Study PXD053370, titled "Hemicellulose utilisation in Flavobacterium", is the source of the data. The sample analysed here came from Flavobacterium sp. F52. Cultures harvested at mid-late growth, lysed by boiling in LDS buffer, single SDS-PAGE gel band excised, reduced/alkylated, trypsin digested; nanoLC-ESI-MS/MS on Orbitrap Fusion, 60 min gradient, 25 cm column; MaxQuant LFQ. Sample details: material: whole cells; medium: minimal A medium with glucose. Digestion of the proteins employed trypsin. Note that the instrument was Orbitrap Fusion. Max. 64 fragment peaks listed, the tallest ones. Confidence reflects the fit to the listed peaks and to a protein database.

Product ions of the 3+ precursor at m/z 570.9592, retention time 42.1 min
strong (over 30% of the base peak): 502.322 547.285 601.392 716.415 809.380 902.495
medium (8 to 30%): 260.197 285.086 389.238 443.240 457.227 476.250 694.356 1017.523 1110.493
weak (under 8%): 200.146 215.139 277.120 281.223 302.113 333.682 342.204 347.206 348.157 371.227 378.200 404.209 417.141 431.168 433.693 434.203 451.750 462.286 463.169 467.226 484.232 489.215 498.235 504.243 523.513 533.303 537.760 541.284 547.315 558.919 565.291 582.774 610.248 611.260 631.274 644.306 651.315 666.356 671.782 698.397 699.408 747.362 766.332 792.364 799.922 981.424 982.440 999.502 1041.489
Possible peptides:
#1 AKFEAFDWDVLEIK: 85%
#2 AKFEAFDWDVIEIK: 15%
These differ only by I and L, which have the same mass.
Modifications: none; Error: -6.2 ppm; Matched intensity: 77%; Precursor neutral mass: 1709.856 Da; Order not shown by the fragments: A1-F3, I13-K14
Fragment ions (top candidate): 260.197: y2 | 277.120: int FE | 302.113: int DW | 347.206: b3 | 348.157: int FEA | 371.227: y3-18 | 389.238: y3 | 417.141: int DWD | 443.240: y7-17^2+ | 451.750: y7^2+ | 457.227: int DVLE | 476.250: b4 | 498.235: b8^2+ | 502.322: y4 | 547.285: b5 | 565.291: p-17^3+ | 601.392: y5 | 666.356: a6 | 694.356: b6 | 698.397: y6-18 | 716.415: y6 | 747.362: y12-18^2+ | 792.364: b7-17 | 809.380: b7 | 902.495: y7 | 999.502: y8-18 | 1017.523: y8 | 1110.493: b9